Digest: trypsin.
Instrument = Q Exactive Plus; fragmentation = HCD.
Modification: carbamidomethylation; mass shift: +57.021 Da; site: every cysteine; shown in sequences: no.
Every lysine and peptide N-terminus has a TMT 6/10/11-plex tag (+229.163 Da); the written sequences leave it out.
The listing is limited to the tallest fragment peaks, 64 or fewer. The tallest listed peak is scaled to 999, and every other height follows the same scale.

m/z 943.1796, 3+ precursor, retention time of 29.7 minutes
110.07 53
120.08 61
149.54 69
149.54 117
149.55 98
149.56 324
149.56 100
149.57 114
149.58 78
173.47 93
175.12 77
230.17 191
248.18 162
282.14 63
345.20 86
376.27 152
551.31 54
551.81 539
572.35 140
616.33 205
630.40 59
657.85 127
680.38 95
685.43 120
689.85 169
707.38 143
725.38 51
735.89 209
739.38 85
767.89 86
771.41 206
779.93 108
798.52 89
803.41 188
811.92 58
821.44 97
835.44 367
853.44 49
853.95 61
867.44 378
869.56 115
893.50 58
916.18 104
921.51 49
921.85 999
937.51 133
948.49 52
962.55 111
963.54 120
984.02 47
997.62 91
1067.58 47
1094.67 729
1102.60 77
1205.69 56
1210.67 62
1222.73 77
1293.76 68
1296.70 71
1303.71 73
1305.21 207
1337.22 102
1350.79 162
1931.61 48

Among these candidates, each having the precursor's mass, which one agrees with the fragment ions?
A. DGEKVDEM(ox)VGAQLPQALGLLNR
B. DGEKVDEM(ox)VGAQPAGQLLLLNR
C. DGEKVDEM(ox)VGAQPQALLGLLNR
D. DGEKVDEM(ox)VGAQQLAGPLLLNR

Selected: C, DGEKVDEM(ox)VGAQPQALLGLLNR. The matched b and y ions number 16 for A, 16 for B, 19 for C and 14 for D.

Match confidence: firm, 99%
Interpreted peaks: 175.12 y(1) | 230.17 cleaved tag | 345.20 b(1) | 551.81 b(6) 2+ | 572.35 y(5) | 616.33 b(7) 2+ | 685.43 y(6) | 689.85 b(8) 2+ | 739.38 b(9) 2+ | 767.89 b(10) 2+ | 798.52 y(7) | 803.41 b(11) 2+ | 867.44 b(12) 2+ | 869.56 y(8) | 921.85 precursor-CH4SO 3+ | 937.51 precursor-NH3 3+ | 997.62 y(9) | 1094.67 y(10) | 1102.60 b(6) | 1205.69 y(11)-NH3 | 1222.73 y(11) | 1293.76 y(12) | 1350.79 y(13)